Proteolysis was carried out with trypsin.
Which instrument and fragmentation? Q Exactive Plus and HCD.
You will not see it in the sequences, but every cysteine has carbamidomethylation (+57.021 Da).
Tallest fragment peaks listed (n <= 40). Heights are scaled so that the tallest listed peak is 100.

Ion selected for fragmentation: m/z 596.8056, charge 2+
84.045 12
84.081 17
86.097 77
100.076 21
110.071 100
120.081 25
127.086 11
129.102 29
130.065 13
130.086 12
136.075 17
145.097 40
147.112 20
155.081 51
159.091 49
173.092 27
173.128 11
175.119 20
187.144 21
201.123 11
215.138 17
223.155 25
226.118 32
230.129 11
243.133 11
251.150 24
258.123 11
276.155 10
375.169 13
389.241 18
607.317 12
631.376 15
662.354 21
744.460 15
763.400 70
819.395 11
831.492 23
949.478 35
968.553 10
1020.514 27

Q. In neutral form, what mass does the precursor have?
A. (m/z − 1.00728) × 2 = 1191.597 Da.

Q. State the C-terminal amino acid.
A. Lysine, symbol K.

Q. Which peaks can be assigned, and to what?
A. y(1) +K 147.112, y(2) +E 276.155, y(3) +L 389.241, y(5) +CL 662.354, y(6) +T 763.400, y(7) +W 949.478, y(8) +A 1020.514, b(2) +AT 173.092, y(1)-H2O 129.102, y(1)-NH3 130.086, b(2)-H2O 155.081, b(3)-H2O 226.118, a(2) 145.097, internal-LE-CO 215.138, internal-AW-CO 230.129, internal-LE 243.133, internal-AW 258.123, internal-TCL 375.169, imm. E-H2O 84.045, imm. K-NH3 84.081, imm. L/I 86.097, imm. W 159.091

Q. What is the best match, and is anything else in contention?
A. ATAWTCLLEK, probability 0.99
Likely also present: HLEINPDHSIIETLR, charge 3, m/z 596.32; its peaks: y(1) 175.119, b(2) 251.150, b(5) 607.317, y(5) 631.376, y(6) 744.460, b(7) 819.395, y(7) 831.492, y(8) 968.553